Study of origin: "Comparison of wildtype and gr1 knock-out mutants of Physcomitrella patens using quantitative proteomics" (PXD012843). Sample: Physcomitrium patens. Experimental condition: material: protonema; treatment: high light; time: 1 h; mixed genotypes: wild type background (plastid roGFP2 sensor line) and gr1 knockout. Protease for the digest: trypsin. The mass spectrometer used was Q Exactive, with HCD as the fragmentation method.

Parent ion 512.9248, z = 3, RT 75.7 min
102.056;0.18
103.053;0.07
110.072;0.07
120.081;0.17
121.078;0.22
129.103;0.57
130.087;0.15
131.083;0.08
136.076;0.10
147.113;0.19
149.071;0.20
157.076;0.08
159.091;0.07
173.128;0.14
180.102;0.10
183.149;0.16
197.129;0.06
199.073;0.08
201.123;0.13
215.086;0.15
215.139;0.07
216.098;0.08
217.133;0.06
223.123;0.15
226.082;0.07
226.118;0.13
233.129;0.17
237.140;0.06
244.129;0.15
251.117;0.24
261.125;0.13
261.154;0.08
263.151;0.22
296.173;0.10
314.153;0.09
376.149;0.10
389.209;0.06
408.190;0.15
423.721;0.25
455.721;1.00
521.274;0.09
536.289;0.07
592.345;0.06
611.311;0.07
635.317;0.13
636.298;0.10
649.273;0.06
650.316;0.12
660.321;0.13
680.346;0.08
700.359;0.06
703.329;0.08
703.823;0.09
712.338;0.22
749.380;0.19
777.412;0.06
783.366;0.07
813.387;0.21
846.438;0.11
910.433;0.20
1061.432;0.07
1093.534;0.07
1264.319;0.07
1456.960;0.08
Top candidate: LSDKSELENLM(ox)NK
How sure: secure
Theoretical neutral mass: 1535.7501 Da | Precursor mass error: +1.6 ppm | Bonds covered: 9 of 12 | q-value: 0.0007 | Protein's organism: Physcomitrium patens | Observed mass: 1535.753 Da | Order taken from the database: K4-E6, L7-E8
Ion assignments:
102.056;0.18 "Imm-E"
103.053;0.07 "none"
110.072;0.07 "none"
120.081;0.17 "none"
121.078;0.22 "none"
129.103;0.57 "y1-18"
130.087;0.15 "y1-17"
131.083;0.08 "y2^2"
136.076;0.10 "none"
147.113;0.19 "y1"
149.071;0.20 "none"
157.076;0.08 "none"
159.091;0.07 "none"
173.128;0.14 "a2"
180.102;0.10 "none"
183.149;0.16 "none"
197.129;0.06 "none"
199.073;0.08 "none"
201.123;0.13 "b2"
215.086;0.15 "none"
215.139;0.07 "none"
216.098;0.08 "none"
217.133;0.06 "none"
223.123;0.15 "none"
226.082;0.07 "none"
226.118;0.13 "none"
233.129;0.17 "none"
237.140;0.06 "none"
244.129;0.15 "y2-17"
251.117;0.24 "none"
261.125;0.13 "none"
261.154;0.08 "y2"
263.151;0.22 "none"
296.173;0.10 "none"
314.153;0.09 "none"
376.149;0.10 "none"
389.209;0.06 "none"
408.190;0.15 "y3"
423.721;0.25 "none"
455.721;1.00 "none"
521.274;0.09 "y4"
536.289;0.07 "none"
592.345;0.06 "none"
611.311;0.07 "y10^2"
635.317;0.13 "y5"
636.298;0.10 "none"
649.273;0.06 "none"
650.316;0.12 "none"
660.321;0.13 "b6"
680.346;0.08 "none"
700.359;0.06 "y6-64"
703.329;0.08 "y12-18^2"
703.823;0.09 "y12-17^2"
712.338;0.22 "y12^2"
749.380;0.19 "none"
777.412;0.06 "none"
783.366;0.07 "none"
813.387;0.21 "none"
846.438;0.11 "none"
910.433;0.20 "none"
1061.432;0.07 "none"
1093.534;0.07 "none"
1264.319;0.07 "none"
1456.960;0.08 "none"